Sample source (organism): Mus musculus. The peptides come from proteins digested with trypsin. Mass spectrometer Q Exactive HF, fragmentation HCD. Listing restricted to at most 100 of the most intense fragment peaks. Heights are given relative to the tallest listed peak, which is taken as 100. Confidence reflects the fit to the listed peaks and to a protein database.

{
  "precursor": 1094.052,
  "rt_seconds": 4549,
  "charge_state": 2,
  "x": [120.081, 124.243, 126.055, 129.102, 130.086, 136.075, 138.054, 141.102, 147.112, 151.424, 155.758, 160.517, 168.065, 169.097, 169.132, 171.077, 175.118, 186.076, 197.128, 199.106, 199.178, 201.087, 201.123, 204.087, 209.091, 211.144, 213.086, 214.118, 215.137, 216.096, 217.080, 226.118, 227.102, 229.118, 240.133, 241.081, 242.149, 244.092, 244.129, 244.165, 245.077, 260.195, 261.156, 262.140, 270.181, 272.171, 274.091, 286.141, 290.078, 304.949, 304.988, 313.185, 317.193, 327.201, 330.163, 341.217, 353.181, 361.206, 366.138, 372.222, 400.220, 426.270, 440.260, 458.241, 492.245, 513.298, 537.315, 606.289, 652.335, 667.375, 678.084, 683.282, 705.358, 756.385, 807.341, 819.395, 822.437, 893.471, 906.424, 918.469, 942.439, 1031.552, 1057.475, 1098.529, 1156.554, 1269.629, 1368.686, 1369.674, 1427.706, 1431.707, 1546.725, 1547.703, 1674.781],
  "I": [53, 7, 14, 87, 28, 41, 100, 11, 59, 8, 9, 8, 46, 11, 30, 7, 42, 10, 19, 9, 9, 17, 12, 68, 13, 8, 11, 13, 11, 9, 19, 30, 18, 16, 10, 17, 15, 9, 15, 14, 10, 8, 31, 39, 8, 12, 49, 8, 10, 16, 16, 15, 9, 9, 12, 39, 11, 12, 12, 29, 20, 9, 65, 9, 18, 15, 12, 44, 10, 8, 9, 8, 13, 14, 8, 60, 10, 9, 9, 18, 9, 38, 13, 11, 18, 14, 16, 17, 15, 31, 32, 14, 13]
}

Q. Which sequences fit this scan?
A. DKGVLQDGEDVLVNVNMVDK
Match probability: 99%
Alternative assignments: nothing close

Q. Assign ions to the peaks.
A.
129.102 y1-H2O+
819.395 y7+
147.112 y1+
606.289 y5+
262.140 y2+
341.217 internal VLQ
1031.552 y9+
1546.725 y14+
1431.707 y13+
226.118 b2-H2O+
372.222 a4+
130.086 y1-NH3+
400.220 b4+
1156.554 b11+
227.102 b2-NH3+
918.469 y8+
492.245 y4+
1368.686 b13+
244.129 b2+
513.298 b5+
313.185 internal VNV
756.385 b7+
1269.629 b12+
705.358 y6+
1057.475 b10+
1674.781 y15+
361.206 y3+
426.270 internal VLVN
942.439 b9+
327.201 internal LVN
270.181 internal GVL

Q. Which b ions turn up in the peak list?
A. b2, b4, b5, b7, b9, b10, b11, b12 and b13.